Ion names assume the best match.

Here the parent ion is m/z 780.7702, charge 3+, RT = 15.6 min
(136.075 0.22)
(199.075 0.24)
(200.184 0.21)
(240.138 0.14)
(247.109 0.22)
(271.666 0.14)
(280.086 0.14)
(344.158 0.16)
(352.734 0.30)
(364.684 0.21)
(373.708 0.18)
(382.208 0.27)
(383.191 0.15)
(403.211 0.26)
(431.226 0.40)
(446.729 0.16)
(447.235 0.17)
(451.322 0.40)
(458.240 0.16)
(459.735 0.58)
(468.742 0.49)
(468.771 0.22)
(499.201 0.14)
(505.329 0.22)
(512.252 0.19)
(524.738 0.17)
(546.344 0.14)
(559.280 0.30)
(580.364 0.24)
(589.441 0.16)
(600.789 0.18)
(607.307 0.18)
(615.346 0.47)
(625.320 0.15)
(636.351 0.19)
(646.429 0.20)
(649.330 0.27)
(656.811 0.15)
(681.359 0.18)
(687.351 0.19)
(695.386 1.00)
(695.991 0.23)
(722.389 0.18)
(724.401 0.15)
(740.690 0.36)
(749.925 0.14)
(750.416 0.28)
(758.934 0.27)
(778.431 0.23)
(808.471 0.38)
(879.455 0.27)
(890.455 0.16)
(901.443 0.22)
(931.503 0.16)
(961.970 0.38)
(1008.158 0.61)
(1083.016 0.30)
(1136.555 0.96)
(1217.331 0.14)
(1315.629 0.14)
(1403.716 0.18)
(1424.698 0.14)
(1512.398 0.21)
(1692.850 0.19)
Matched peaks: [(451.32, "y1"), (580.36, "y2"), (695.39, "y3"), (808.47, "y4"), (615.35, "b2"), (879.46, "b4"), (1136.56, "b7"), (750.42, "a3"), (136.08, "immonium Y")]
Shortlist:
1) (+304.21)-YFYTGAEILGLIDEK(+304.21) (99%)
Modified residues: a TMTpro tag on the N-terminus and a TMTpro tag on K15
Chemical formula: C98[13C]14H172N18[15N]4O31
Error: -0.9 ppm
Intensity explained: 26%
Bond coverage: 7 of 14
Protein match: Spectrin beta chain, erythrocytic (SPTB, P11277)
Organism: Homo sapiens
Neutral mass: 2339.289 Da
Residues whose order the peaks leave open: Y1-F2, Y3-T4, G5-E7, I8-L11

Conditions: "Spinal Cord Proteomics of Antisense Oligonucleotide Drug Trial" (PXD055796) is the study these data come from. Sample organism: Homo sapiens. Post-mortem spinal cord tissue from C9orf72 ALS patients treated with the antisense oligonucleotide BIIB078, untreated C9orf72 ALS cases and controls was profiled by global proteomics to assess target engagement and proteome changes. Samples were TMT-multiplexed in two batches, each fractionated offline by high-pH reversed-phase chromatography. Sample details: run type: fraction series; material: spinal cord tissue; extract: high-pH reversed-phase peptide fraction; fraction: 06. Proteolytic enzyme: trypsin. Setup: Orbitrap Astral, HCD.